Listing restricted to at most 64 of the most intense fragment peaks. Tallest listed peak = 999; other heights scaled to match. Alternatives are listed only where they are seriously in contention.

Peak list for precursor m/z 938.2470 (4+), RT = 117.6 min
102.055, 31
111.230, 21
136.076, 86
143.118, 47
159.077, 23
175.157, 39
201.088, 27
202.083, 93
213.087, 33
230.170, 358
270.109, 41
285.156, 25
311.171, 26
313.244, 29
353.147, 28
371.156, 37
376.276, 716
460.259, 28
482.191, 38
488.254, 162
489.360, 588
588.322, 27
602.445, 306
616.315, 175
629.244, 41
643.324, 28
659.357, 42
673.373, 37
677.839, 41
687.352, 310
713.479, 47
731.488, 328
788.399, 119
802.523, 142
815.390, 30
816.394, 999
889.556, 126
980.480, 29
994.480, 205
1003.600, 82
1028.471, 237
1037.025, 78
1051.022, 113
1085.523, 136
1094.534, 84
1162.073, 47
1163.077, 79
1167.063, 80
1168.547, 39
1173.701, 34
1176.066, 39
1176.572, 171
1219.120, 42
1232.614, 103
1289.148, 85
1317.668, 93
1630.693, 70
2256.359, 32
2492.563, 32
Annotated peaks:
immonium E 102.055
immonium Y 136.076
int GT 159.077
int AE 201.088
int NS 202.083
int PD 213.087
tag ion 230.170
int PDG 270.109
int GLN 285.156
int PDGT 371.156
y(1) 376.276
a(2) 460.259
b(2) 488.254
y(2) 489.360
a(3) 588.322
y(3) 602.445
b(3) 616.315
int PDGTEE 629.244
a(4) 659.357
int EADK(tmt) 673.373
b(4) 687.352
y(4)-H2O 713.479
y(4) 731.488
a(5) 788.399
y(5) 802.523
b(5) 816.394
y(6) 889.556
b(14) 2+ 994.480
y(7) 1003.600
b(7) 1028.471
b(15) 2+ 1051.022
b(16)-H2O 2+ 1085.523
b(16) 2+ 1094.534
b(17)-H2O 2+ 1167.063
y(9) 1173.701
b(17) 2+ 1176.066
b(18) 2+ 1232.614
b(19) 2+ 1289.148
b(20) 2+ 1317.668
b(13) 1630.693
Candidates, best first:
* (tmt)-EEQAEPDGTEEADK(tmt)ISYLLGLNSAELLK(tmt) (very strong, 99%)
Theoretical neutral mass: 3748.9867 Da | Precursor error: -7.4 ppm | Cleavages seen: 20 of 27 | From protein: Myosin heavy chain 4 (myhc4, A2BGX6) | Observed mass: 3748.959 Da

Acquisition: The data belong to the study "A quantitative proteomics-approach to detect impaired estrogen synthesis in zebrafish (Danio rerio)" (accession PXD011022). The sample material stems from Danio rerio. Sample details: material: liver; time: 21 days exposure. Proteins were proteolysed with trypsin. Tandem mass spectra were obtained on Q Exactive.